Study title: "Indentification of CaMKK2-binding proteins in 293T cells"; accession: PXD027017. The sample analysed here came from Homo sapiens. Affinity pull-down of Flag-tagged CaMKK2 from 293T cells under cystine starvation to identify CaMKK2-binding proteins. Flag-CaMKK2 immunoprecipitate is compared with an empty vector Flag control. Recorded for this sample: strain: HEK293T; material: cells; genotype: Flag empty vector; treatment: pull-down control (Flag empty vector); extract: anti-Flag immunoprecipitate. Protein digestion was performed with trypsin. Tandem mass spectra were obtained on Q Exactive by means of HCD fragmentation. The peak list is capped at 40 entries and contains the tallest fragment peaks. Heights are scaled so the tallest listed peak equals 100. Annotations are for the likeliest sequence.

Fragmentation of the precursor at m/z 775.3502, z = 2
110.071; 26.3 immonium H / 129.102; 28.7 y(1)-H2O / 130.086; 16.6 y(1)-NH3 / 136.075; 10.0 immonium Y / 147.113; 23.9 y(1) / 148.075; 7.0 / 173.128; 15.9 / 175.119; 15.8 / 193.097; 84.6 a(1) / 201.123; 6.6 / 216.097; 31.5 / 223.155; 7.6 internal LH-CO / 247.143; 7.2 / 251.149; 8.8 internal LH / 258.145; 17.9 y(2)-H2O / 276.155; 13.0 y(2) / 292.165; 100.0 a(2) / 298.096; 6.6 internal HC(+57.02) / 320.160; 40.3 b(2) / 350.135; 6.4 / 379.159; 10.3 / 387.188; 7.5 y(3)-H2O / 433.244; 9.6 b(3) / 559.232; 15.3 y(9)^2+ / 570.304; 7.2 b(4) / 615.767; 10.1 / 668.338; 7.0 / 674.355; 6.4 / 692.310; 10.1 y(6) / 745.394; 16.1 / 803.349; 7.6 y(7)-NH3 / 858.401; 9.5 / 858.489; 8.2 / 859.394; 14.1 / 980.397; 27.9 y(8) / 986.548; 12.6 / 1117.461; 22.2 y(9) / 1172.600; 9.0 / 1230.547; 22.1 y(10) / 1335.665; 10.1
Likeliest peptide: (+57.02)-YVLHC(+57.02)QGTEEEK
Certainty: moderate
Neutral mass: 1548.686 Da